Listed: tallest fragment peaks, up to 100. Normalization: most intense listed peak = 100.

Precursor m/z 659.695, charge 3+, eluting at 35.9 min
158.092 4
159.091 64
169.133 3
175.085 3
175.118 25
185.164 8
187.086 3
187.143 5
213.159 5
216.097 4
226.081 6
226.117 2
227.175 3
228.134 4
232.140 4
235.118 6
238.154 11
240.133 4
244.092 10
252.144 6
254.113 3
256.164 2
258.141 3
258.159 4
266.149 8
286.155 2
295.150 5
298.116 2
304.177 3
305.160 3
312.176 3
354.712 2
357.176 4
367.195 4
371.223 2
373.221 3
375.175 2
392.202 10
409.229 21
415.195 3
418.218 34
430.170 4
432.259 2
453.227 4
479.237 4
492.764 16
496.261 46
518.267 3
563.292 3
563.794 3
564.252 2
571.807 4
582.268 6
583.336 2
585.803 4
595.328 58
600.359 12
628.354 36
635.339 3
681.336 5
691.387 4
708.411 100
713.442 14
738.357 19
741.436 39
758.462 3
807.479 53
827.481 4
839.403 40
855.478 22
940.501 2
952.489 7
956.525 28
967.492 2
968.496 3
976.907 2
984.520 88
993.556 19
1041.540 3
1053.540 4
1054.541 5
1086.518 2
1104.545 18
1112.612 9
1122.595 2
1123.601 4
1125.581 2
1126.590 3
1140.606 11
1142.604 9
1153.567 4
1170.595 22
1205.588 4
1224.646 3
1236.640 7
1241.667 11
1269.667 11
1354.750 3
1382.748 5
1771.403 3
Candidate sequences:
  RFNPLINEWVLVSPHR - 99%
Molecular formula: C92H141N27O22 | Calculated monoisotopic mass: 1976.0744 Da | Intensity explained: 78% | Bonds covered: 14 of 15 | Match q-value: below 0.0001 | Protein match: Galactose-1-phosphate uridylyltransferase (Fjoh_1113, A5FKW9) | Protein positions: 13-28 | Species: Flavobacterium johnsoniae | Measured neutral mass: 1976.063 Da | Order taken from the database: R1-F2
Peak identities:
  708.411 y6
  984.520 b8
  159.091 Imm-W
  595.328 y5
  807.479 y7
  496.261 y4
  741.436 b6
  628.354 b5
  418.218 b3
  956.525 a8
  175.118 y1
  855.478 b7
  1170.595 b9
  409.229 y3
  993.556 y8
  492.764 b8++
  713.442 a6
  600.359 a5
  1241.667 a10
  1269.667 b10
  244.092 int(NE)
  392.202 y3-NH3
  1142.604 a9
  185.164 int(VL-CO)
  1236.640 y10
  235.118 int(PH)
  226.081 int(NE-H2O)
  295.150 y2-NH3
  1382.748 b11
  213.159 int(VL)
  158.092 y1-NH3
  827.481 a7
  228.134 int(IN)
  430.170 int(NEW)
  357.176 int(INE)
  216.097 int(NE-CO)
  1153.567 b9-NH3
  585.803 b9++
  479.237 y4-NH3
  691.387 y6-NH3
  258.159 int(WV-CO)
  258.141 b4++
  1354.750 a11
  312.176 y2
  304.177 b2
  635.339 b10++
  415.195 int(EWV)
  227.175 int(LI)
  967.492 b8-NH3
  1122.595 y9
  354.712 y6++
  286.155 int(WV)
  371.223 b6++

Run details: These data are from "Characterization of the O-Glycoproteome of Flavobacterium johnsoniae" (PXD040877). The sample was obtained from Flavobacterium johnsoniae UW101. Protein cleavage by trypsin. Recorded on Orbitrap Fusion Lumos.